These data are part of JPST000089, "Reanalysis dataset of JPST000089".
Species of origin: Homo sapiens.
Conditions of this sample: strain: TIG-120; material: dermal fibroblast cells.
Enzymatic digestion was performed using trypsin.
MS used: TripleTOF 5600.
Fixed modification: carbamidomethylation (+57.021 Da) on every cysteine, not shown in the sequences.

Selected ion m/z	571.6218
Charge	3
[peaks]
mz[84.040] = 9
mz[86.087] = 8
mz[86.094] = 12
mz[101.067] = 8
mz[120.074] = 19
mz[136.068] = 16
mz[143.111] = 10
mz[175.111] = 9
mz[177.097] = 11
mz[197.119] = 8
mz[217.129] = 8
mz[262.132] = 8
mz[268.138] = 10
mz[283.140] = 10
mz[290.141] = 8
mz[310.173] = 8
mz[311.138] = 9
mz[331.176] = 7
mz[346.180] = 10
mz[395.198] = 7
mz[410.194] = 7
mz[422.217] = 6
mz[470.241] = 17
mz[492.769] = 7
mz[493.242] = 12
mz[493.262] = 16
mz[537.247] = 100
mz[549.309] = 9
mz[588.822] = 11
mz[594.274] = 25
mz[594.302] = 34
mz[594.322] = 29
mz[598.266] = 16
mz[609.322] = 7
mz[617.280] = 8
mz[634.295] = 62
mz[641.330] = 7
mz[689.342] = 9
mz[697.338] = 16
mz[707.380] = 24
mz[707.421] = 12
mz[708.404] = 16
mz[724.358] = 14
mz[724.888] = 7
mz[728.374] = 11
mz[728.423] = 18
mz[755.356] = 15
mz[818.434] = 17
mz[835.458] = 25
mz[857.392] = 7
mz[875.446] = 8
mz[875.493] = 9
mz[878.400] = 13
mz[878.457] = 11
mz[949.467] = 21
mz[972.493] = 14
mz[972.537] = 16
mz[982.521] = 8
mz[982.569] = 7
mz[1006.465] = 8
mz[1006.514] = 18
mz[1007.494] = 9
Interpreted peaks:
ion	m/z
y3 +NGR	346.180
y5 +TF	594.302
y6 +I	707.380
y7 +Q	835.458
y8 +F	982.521
y10^2 +PP	588.822
b2 +(pyro)-QR	268.138
b4 +PG	422.217
b5 +D	537.247
b6 +P	634.295
b8 +PF	878.400
b9 +Q	1006.465
internal PPFQ	470.241
imm. L/I	86.094
Possible identities:
* (pyro)-QRPGDPPFQITFNGR (prob. 99%)
Modifications: cyclisation to pyroglutamate on the N-terminus
Molecular formula: C77H113N23O22
Share of listed intensity explained: 38%
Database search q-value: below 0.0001
From protein: Prolyl endopeptidase FAP (FAP, Q12884)
Position in protein: 174-188
Species: Homo sapiens
Observed mass: 1711.844 Da